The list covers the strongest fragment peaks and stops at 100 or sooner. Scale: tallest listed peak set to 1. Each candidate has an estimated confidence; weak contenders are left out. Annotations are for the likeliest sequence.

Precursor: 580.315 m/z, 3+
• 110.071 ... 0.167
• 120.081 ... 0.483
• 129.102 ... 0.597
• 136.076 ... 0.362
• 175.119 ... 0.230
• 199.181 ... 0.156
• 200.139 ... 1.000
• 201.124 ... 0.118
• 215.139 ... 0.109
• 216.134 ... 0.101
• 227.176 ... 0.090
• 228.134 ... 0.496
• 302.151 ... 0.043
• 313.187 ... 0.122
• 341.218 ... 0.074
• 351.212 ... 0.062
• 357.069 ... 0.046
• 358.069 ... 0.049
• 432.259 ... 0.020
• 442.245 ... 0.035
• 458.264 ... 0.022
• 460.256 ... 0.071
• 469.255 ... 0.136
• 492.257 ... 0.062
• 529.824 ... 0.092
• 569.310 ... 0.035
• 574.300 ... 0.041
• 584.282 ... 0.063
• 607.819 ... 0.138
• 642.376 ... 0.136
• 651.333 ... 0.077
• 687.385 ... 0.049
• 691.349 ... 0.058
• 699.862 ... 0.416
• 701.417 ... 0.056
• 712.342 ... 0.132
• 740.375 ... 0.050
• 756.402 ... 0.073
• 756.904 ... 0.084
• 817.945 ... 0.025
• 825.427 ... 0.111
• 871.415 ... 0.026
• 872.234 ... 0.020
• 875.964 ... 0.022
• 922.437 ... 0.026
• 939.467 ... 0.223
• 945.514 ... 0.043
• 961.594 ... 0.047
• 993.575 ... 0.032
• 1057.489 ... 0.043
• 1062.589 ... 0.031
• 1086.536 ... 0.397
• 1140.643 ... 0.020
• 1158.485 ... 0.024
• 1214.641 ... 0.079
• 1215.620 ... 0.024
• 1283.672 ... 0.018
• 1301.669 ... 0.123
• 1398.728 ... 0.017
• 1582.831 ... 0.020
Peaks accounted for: y1 +R 175.119, y3 +FF 469.255, y4 +D 584.282, y5 +Q 712.342, y6 +I 825.427, y7 +N 939.467, y8 +F 1086.536, y9 +K 1214.641, y9(2+) 607.819, y10 +S 1301.669, y10(2+) 651.333, y11 +P 1398.728, y11(2+) 699.862, y12(2+) +I 756.402, b2 +NI 228.134, b3 +I 341.218, y7-NH3 922.437, y11-NH3(2+) 691.349, a2 200.139, internal-II-CO 199.181, internal-SK 216.134, internal-II 227.176, internal-PSK 313.187, internal-PSKF 460.256, internal-PSKFN 574.300, internal-PSKFNI 687.385, imm. F 120.081, y12(2+) 13C 756.904
Likeliest peptide: NIIPSKFNIQDFFR
Match probability: 0.99
Mods: none; Molecular formula: C82H123N21O21; Monoisotopic mass: 1737.9202 Da; Explained intensity: 67%; Bond coverage: 11 of 13; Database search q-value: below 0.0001; Species: Homo sapiens; Measured neutral mass: 1737.923 Da

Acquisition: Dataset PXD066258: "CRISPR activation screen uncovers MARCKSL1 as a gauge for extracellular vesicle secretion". Taxon: Homo sapiens. Digest: trypsin. Fragmented using HCD.